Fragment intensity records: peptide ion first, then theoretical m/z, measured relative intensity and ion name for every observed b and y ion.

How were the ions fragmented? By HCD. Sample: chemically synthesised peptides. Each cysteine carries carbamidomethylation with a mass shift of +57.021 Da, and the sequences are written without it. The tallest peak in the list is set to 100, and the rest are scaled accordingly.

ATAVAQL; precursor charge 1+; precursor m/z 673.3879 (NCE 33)
173.092	23 = b2
244.129	66 = b3
260.160	43 = y2
331.198	31 = y3
343.198	100 = b4
414.235	43 = b5
430.266	3 = y4
542.293	9 = b6

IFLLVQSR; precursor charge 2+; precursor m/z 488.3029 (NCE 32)
175.119	4 = y1
261.160	57 = b2
374.244	13 = b3
390.210	13 = y3
489.278	42 = y4
602.362	57 = y5
715.446	100 = y6
862.515	25 = y7

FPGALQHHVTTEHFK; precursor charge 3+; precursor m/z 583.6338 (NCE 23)
147.113	13 = y1
245.128	15 = b2
294.181	4 = y2
373.187	4 = b4
431.240	4 = y3
444.727	6 = b8 2+
494.262	19 = b9 2+
499.756	15 = y8 2+
568.286	6 = y9 2+
632.315	6 = y10 2+
688.857	11 = y11 2+
724.376	4 = y12 2+
728.360	13 = b13 2+
751.389	4 = b7
752.886	100 = y13 2+
762.378	26 = y6
801.413	37 = y14 2+
801.894	46 = b14 2+
861.446	13 = y7

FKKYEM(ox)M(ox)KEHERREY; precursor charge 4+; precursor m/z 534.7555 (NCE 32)
182.081	7 = y1
276.171	14 = b2
312.167	10 = y4 2+
445.217	14 = y6 2+
480.883	7 = y10 3+
509.739	5 = y7 2+
557.266	10 = b12 3+
573.786	10 = y8 2+
578.252	24 = y12 3+
609.299	2 = b13 3+
620.950	100 = y13 3+
624.294	2 = b9 2+
647.304	5 = y9 2+
663.649	29 = y14 3+
696.372	2 = b5
720.822	2 = y10 2+
785.343	2 = y11 2+
866.875	7 = y12 2+

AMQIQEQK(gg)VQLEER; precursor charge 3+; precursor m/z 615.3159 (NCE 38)
175.119	59 = y1
203.085	21 = b2
304.162	36 = y2
331.143	32 = b3
433.204	42 = y3
546.288	65 = y4
674.347	92 = y5
773.415	100 = y6
835.414	7 = b13 2+
1015.553	30 = y7
1143.612	17 = y8
1272.654	22 = y9
1400.713	14 = y10

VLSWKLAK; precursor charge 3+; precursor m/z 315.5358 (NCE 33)
147.113	68 = y1
213.160	6 = b2
218.150	83 = y2
300.192	1 = b3
323.208	10 = y5 2+
331.234	100 = y3
366.724	17 = y6 2+
423.266	1 = y7 2+
459.329	91 = y4
645.408	32 = y5
732.440	45 = y6

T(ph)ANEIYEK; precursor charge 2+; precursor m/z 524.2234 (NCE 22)
147.113	25 = y1
253.058	13 = b2
276.155	13 = y2
367.101	3 = b3
433.716	37 = y7 2+
439.219	40 = y3
496.144	4 = b4
552.303	34 = y4
609.228	3 = b5
681.345	54 = y5
795.388	100 = y6
866.425	61 = y7

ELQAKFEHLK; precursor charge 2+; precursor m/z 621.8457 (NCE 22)
147.113	29 = y1
243.134	18 = b2
260.197	41 = y2
371.193	41 = b3
397.256	35 = y3
442.230	24 = b4
492.251	53 = b8 2+
500.782	100 = y8 2+
526.298	18 = y4
548.793	76 = b9 2+
557.324	82 = y9 2+
570.325	6 = b5
673.367	76 = y5
717.393	6 = b6
801.462	47 = y6
846.436	24 = b7
872.499	82 = y7
983.495	41 = b8
1000.557	41 = y8
1096.579	35 = b9

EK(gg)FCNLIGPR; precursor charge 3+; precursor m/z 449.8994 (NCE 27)
165.100	3 = y3 2+
175.119	10 = y1
221.642	4 = y4 2+
272.172	6 = y2
329.193	100 = y3
372.188	4 = b2
397.169	3 = b5 2+
442.277	100 = y4
453.711	2 = b6 2+
519.256	6 = b3
555.361	9 = y5
669.404	4 = y6
679.287	4 = b4
793.330	20 = b5
906.414	11 = b6

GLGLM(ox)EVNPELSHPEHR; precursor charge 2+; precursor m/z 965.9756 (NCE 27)
175.119	13 = y1
228.134	7 = b3
312.178	20 = y2
538.273	80 = y4
617.296	7 = b6
675.332	27 = y5
716.365	20 = b7
762.364	33 = y6
795.870	20 = y13 2+
830.408	20 = b8
875.448	13 = y7
880.923	27 = y15 2+
1101.544	100 = y9
1215.587	67 = y10
1314.655	20 = y11
1393.678	27 = b13
1443.698	13 = y12
1756.832	7 = b16

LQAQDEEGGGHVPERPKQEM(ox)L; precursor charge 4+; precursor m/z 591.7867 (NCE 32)
132.102	5 = y1
242.150	100 = b2
279.137	10 = y2
313.187	16 = b3
441.246	2 = b4
459.247	2 = y7 2+
460.575	2 = y11 3+
498.589	3 = y13 3+
517.596	12 = y14 3+
536.238	2 = y4
560.611	5 = y15 3+
561.744	1 = b11 2+
572.295	34 = y9 2+
603.625	4 = y16 3+
621.829	11 = y10 2+
641.967	16 = y17 3+
664.333	2 = y5
684.653	7 = y18 3+
685.315	7 = b6
690.359	6 = y11 2+
708.332	23 = y19 3+
718.869	5 = y12 2+
745.015	9 = b20 3+
747.380	10 = y13 2+
761.386	5 = y6
775.891	56 = y14 2+
840.412	29 = y15 2+
904.933	21 = y16 2+
917.487	2 = y7
962.447	60 = y17 2+
1026.476	2 = y18 2+
1061.995	2 = y19 2+
1143.583	36 = y9
1242.651	4 = y10

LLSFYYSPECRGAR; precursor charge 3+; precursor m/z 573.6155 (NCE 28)
227.175	14 = b2
310.158	1 = y5 2+
314.207	3 = b3
423.206	2 = y7 2+
466.722	6 = y8 2+
548.254	17 = y9 2+
629.785	25 = y10 2+
703.320	16 = y11 2+
746.836	100 = y12 2+
748.352	8 = y6
803.378	9 = y13 2+